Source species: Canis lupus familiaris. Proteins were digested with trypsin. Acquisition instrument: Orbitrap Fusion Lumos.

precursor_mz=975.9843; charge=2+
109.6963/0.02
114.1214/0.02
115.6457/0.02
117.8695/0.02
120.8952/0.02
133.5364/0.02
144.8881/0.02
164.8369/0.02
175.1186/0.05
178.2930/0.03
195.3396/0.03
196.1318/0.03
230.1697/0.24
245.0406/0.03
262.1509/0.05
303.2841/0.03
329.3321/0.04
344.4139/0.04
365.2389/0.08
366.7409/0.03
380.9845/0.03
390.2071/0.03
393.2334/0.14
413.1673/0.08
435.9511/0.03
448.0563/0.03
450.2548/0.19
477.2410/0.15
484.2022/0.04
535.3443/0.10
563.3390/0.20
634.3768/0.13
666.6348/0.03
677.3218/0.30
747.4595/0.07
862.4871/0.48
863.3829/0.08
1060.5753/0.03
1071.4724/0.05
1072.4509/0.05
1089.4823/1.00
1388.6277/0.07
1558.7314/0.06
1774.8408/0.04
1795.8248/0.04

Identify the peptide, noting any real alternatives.
* (+229.16)-YGIALDPEADAESQSR	confident

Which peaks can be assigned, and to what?
y1 at 175.12; tag ion at 230.17; y2 at 262.15; a1 at 365.24; y3 at 390.21; b1 at 393.23; int(DPEA) at 413.17; b2 at 450.25; y4 at 477.24; int(PEADA) at 484.20; a3 at 535.34; b3 at 563.34; b4 at 634.38; y6 at 677.32; b5 at 747.46; b6 at 862.49; y8 at 863.38; y10-H2O at 1071.47; y10-NH3 at 1072.45; y10 at 1089.48; y13 at 1388.63; y15 at 1558.73

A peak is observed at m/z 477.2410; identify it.
The peak at m/z 477.2410 is the ion y4, which here means the last 4 residues (SQSR), charge 1+.

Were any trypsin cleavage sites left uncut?
Missed sites: 0.

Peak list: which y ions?
y1, y2, y3, y4, y6, y8, y10, y13 and y15.